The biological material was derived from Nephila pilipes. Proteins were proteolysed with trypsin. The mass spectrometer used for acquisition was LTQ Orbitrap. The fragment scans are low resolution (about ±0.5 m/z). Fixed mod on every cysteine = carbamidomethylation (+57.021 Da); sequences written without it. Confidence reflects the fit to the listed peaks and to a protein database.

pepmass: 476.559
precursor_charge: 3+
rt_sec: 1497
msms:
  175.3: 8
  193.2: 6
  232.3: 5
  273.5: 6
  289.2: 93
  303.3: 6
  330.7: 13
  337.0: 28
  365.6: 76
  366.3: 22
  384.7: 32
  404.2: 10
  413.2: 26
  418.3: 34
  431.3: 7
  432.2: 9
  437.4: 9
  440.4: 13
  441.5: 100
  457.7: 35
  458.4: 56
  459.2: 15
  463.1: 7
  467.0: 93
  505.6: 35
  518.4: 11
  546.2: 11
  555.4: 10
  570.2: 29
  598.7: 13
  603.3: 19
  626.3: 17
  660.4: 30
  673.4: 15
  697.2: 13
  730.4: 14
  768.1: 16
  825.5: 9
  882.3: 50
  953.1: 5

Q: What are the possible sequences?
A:
1) GPGSGAGAAAAGGAGEGGR - 99%

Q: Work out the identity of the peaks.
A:
175.3  y1
232.3  y2
273.5  y6 2+
289.2  y3
330.7  y8 2+
366.3  y9 2+
384.7  b11 2+
404.2  b12-H2O 2+
413.2  b12 2+
418.3  y4
437.4  y11 2+
441.5  b13 2+
505.6  b15 2+
546.2  y6
555.4  b8
570.2  b16 2+
598.7  b17 2+
603.3  y7
626.3  b9
660.4  y8
697.2  b10
825.5  b12
882.3  b13

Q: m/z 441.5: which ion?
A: It is b13 2+ at m/z 441.5: the first 13 residues (GPGSGAGAAAAGG), charge 2+.

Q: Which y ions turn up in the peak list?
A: y1, y2, y3, y4, y6, y7, y8, y9 and y11.